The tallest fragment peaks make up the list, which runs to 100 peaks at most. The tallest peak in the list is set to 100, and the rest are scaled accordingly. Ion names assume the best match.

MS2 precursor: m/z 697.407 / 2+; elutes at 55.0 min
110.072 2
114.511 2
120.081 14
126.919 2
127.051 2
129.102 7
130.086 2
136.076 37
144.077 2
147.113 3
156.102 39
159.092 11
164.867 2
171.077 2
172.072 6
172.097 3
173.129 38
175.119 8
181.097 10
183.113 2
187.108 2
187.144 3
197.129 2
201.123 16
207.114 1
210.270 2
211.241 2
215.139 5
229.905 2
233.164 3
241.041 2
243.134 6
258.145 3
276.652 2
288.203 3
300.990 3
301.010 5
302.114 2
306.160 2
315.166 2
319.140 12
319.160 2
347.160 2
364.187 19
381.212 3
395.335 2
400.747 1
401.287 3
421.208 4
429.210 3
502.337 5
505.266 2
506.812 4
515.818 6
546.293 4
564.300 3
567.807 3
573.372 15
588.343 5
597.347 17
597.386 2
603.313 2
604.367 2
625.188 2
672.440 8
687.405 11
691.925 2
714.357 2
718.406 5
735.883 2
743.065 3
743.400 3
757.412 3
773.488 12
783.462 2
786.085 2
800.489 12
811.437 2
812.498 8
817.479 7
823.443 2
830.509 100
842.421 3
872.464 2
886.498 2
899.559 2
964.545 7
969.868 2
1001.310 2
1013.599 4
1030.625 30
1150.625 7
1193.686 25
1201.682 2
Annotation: 175.12 [y1]; 288.20 [y2]; 401.29 [y3]; 502.34 [y4]; 573.37 [y5]; 672.44 [y6]; 773.49 [y7]; 830.51 [y8]; 1030.63 [y9]; 515.82 [y9(2+)]; 1193.69 [y10]; 597.35 [y10(2+)]; 201.12 [b2]; 364.19 [b3]; 564.30 [b4]; 812.50 [y8-18]; 1013.60 [y9-17]; 506.81 [y9-18(2+)]; 588.34 [y10-18(2+)]; 183.11 [b2-18]; 546.29 [b4-18]; 603.31 [b5-18]; 1201.68 [b11-18]; 173.13 [a2]; 187.14 [internal TL-28]; 197.13 [internal TL-18]; 215.14 [internal TL]; 258.15 [internal K(+72.02)G]; 421.21 [internal YK(+72.02)G]; 136.08 [imm. Y]
Best hit: SIYK(+72.02)GTVATLLR, probable
Modified residues: lactylation on K4 | Elemental formula: C63H108N16O19 | Bond coverage: 10 of 11 | Residues whose order the peaks leave open: S1-I2

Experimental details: The sample was sourced from Frankliniella sp. BIOUG14947-G11. Proteins were proteolysed with trypsin. Spectra were recorded on Q Exactive HF using HCD fragmentation.